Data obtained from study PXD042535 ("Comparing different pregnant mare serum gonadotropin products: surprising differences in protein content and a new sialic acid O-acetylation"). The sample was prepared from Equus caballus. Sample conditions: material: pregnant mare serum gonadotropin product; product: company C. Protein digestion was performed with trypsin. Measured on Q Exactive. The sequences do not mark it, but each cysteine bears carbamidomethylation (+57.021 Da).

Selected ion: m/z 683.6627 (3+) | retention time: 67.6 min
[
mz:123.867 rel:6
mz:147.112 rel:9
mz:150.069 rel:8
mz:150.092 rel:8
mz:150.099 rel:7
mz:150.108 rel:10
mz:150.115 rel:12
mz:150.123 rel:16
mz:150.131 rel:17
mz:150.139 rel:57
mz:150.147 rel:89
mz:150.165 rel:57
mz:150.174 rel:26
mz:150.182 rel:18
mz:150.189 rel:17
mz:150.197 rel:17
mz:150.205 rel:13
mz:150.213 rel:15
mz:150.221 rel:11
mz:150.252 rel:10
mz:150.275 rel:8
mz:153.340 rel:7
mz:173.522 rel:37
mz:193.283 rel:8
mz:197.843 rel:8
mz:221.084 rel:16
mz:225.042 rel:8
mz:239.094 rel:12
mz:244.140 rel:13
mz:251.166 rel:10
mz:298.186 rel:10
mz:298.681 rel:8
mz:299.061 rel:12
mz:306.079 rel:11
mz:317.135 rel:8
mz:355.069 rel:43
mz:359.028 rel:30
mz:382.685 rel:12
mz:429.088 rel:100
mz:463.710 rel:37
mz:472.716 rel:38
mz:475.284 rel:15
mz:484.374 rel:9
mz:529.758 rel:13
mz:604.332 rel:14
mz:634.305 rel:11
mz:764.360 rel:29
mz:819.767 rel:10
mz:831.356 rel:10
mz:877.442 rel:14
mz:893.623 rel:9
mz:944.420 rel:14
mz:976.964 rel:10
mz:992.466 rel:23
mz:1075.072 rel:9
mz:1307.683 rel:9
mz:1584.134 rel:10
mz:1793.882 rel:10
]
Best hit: SRPGEVCSALDLCESLQK
Assignment confidence: 0.99
Monoisotopic mass: 2047.9667 Da | Backbone bonds with an ion: 9 of 17 | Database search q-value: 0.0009 | Protein: Prosaposin (PSAP, F6YQM5) | Organism: Equus caballus | Precursor neutral mass: 2047.966 Da | Specificity: one end was not made by the enzyme | Order not fixed by the main ion series: S1-R2, P3-A9, L16-Q17
Matched peaks: 147.112 = y1, 244.140 = b2, 382.685 = y6 2+, 463.710 = b9-H2O 2+, 472.716 = b9 2+, 475.284 = y4, 604.332 = y5, 634.305 = b12-H2O 2+, 764.360 = y6, 831.356 = b15 2+, 877.442 = y7, 944.420 = b9, 992.466 = y8